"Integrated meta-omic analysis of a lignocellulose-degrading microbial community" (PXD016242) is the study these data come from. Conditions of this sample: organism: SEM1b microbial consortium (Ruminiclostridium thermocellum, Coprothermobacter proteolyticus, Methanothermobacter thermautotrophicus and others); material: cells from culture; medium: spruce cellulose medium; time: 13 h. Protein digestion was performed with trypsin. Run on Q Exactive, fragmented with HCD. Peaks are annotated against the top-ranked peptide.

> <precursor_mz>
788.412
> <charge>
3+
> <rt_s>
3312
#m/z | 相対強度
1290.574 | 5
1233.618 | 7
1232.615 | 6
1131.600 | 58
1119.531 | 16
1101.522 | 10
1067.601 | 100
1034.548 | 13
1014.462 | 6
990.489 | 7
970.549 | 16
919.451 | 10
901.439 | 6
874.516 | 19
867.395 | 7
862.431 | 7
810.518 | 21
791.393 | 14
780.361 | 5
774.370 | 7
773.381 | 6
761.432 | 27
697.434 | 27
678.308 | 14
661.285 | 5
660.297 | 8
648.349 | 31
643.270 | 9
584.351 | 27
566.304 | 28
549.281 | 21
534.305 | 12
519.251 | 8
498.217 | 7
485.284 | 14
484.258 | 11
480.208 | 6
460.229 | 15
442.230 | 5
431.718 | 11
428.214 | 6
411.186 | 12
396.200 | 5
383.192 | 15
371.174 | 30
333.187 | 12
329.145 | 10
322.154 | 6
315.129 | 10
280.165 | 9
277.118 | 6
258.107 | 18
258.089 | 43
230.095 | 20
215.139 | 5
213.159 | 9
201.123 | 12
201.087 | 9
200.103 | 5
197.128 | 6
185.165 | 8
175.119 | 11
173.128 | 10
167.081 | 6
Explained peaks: y(1) = 175.119, y(2) = 322.154, y(4) = 549.281, y(5) = 648.349, y(6) = 761.432, y(7) = 874.516, y(8) = 1034.548, y(9) = 1131.600, y(9)^2+ = 566.304, b(2) = 258.107, b(3) = 315.129, b(4) = 428.214, b(6) = 678.308, b(7) = 791.393, b(8) = 862.431, b(9) = 919.451, b(10) = 990.489, b(11) = 1119.531, b(12) = 1232.615, y(4)-64 = 485.284, y(5)-64 = 584.351, y(6)-64 = 697.434, y(7)-64 = 810.518, y(8)-64 = 970.549, y(9)-64 = 1067.601, y(9)-64^2+ = 534.305, b(4)-17 = 411.186, b(5)-17 = 498.217, b(6)-18 = 660.297, b(6)-17 = 661.285, b(7)-18 = 773.381, b(7)-17 = 774.370, b(9)-18 = 901.439, b(11)-18 = 1101.522, int(IS-28) = 173.128, int(IV-28) = 185.165, int(AGA) = 200.103, int(AE) = 201.087, int(IS) = 201.123, int(IV) = 213.159, int(PC(cam)-28) = 230.095, int(PC(cam)) = 258.089, int(AGAE) = 329.145, int(LPC(cam)) = 371.174, int(LPC(cam)L) = 484.258, b(12) 13C = 1233.618
Possible identities:
  QEGISYIAGAELPC(cam)LIVNIM(ox)R | confident, 99%
Molecular formula: C103H171N27O32S2; Monoisotopic mass: 2362.2025 Da; Matched intensity: 85%; Backbone bonds with an ion: 17 of 20; Source protein: 2-oxoglutarate ferredoxin oxidoreductase subunit alpha (SAMN05660923_01080, A0A1H2VD18); Location: 86-106; Observed mass: 2362.214 Da